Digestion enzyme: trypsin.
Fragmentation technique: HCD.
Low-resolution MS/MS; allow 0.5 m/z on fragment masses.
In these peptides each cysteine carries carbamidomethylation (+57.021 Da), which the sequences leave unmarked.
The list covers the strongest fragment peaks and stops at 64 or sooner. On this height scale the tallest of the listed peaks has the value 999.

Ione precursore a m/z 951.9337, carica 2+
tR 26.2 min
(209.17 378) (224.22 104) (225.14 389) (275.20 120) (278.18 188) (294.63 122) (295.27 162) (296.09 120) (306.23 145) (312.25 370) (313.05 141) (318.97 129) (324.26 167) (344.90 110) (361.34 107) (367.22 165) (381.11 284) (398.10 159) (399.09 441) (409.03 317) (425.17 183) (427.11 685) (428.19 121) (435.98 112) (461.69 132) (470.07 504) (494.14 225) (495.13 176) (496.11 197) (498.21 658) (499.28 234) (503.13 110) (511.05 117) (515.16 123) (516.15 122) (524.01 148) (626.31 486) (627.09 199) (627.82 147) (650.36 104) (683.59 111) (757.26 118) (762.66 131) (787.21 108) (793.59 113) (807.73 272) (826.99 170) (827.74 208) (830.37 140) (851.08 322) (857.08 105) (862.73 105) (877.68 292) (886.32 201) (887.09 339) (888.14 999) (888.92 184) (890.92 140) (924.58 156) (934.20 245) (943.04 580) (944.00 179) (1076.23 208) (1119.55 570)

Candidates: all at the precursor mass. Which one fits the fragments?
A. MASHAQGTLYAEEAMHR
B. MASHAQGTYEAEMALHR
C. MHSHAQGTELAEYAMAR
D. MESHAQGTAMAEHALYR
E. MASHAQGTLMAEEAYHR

Candidate B.

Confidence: secure
Matched peaks:
312.25,y2
425.17,y3
496.11,y4
1119.55,y9
851.08,y15++
427.11,b4
498.21,b5
626.31,b6
409.03,b4-H2O
399.09,a4
943.04,precursor-H2O++
428.19,b4 isotope
499.28,b5 isotope